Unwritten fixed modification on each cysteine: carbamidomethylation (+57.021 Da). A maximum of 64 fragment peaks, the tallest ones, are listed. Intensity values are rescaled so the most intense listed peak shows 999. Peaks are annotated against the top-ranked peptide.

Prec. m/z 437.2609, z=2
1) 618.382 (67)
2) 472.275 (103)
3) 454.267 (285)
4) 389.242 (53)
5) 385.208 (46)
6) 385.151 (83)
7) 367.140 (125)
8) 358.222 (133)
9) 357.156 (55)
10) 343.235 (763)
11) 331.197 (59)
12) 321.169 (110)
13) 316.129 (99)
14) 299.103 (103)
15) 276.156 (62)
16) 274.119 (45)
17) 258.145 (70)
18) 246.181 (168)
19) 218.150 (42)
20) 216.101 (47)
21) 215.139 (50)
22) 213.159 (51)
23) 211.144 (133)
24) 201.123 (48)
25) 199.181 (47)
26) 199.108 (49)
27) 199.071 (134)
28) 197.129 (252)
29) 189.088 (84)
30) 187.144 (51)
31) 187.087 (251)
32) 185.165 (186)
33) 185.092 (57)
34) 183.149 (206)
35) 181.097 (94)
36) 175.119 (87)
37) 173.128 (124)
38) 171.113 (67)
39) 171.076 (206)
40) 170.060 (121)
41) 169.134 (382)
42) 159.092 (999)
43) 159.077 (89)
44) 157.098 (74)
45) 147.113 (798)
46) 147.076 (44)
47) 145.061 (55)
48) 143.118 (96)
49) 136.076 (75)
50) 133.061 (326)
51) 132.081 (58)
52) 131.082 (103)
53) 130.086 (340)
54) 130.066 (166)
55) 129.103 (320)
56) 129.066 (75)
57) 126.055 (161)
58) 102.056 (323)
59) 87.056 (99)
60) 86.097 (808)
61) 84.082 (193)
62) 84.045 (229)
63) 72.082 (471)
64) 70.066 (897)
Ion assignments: 147.113 [y1 +K] | 218.150 [y2 +A] | 618.382 [y6] | 358.222 [y7(2+) +P] | 159.077 [b2 +AS] | 129.103 [y1-H2O] | 130.086 [y1-NH3] | 201.123 [y2-NH3] | 131.082 [a2] | 385.208 [internal PSSL] | 70.066 [imm(P)] | 84.082 [imm(K-NH3)] | 86.097 [imm(L/I)]
First choice: ASPSSLLAK
Probability: 0.90
Other candidates: ASIAALEAK, 0.05
The fragments do not clearly separate these candidates.
PTMs: none
Chemical formula: C38H68N10O13
Error: +12.0 ppm
Explained intensity: 32%
Protein: Transmembrane protein 94 (TMEM94, A0ABI8ALH1)
Observed mass: 872.507 Da

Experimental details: The biological material was derived from Felis catus. Sample details: material: brain tissue; health: healthy. The proteins underwent trypsin digestion. The measurements used Q Exactive HF as the mass spectrometer and HCD for fragmentation.